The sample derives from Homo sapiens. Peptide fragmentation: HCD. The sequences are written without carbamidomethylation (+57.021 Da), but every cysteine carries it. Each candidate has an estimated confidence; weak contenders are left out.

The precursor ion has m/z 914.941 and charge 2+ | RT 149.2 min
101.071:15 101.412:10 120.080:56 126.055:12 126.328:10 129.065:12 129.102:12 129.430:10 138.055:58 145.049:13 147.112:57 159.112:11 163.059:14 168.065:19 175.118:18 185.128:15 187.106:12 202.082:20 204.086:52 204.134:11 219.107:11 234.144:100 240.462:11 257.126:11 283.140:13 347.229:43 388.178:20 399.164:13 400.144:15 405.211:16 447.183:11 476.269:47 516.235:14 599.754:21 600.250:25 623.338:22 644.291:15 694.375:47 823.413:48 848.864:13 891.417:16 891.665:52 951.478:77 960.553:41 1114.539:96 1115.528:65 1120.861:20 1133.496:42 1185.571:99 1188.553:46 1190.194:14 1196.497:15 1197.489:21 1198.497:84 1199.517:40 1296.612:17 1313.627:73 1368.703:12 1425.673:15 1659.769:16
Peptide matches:
- VSNSQQAYQEAFEISK	secure
Mods: none
Matched intensity: 50%
Cleavages seen: 13 of 15
From protein: 14-3-3 protein beta/alpha (YWHAB, P31946)
Location: 144-159
Precursor neutral mass: 1827.867 Da
Residues whose order the peaks leave open: V1-S2, N3-S4
Assignments:
y1 147.112
y2 234.144
y3 347.229
y4 476.269
y5 623.338
y6 694.375
y7 823.413
y8 951.478
y9 1114.539
y10 1185.571
y11 1313.627
b2 187.106
b4 388.178
b5 516.235
b6 644.291
y1-H2O 129.102
y11-NH3 1296.612
b3-H2O 283.140
a2 159.112
internal-SN 202.082
immonium Q 101.071
immonium F 120.080